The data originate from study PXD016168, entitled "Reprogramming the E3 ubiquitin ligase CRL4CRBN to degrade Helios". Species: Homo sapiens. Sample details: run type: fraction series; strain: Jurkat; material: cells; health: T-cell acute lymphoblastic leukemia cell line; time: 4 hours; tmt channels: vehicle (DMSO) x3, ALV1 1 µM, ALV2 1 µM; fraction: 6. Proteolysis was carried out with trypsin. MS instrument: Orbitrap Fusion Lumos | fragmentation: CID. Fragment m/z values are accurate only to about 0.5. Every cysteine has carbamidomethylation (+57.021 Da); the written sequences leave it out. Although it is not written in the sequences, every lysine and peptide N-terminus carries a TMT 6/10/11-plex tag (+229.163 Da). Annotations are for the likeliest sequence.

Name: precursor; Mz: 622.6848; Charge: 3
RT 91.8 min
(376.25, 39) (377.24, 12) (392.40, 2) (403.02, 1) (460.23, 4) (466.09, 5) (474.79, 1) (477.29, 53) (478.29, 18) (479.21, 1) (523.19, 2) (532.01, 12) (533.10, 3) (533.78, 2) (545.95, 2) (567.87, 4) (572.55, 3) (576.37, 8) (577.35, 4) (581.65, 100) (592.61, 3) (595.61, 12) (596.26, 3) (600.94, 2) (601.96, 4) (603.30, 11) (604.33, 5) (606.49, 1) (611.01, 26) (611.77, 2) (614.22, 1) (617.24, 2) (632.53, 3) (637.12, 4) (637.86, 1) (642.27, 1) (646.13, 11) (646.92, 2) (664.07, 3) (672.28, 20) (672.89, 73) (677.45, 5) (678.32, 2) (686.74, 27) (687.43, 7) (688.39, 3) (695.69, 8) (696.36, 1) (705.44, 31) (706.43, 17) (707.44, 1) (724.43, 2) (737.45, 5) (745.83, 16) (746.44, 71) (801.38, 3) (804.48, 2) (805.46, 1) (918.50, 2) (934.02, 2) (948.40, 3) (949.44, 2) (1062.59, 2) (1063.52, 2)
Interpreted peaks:
y1	376.25
y1 13C	377.24
y2	477.29
y2 13C	478.29
b9++	532.01
y3	576.37
b10++	581.65
b5	603.30
b5 13C	604.33
y9++	632.53
b11++	646.13
a6	672.28
y4	705.44
y4 13C	706.43
b13++	745.83
b7	801.38
b8	948.40
b8 13C	949.44
Top candidate: STGGAPTFNVT(fo)VTK 90%
Elemental formula: C77[13C]8H138N18[15N]2O26
Precursor mass error: +1.4 ppm
Bonds covered: 8 of 13
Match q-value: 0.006
Organism: Homo sapiens
Measured neutral mass: 1865.033 Da
Order not shown by the fragments: S1-A5, P6-T7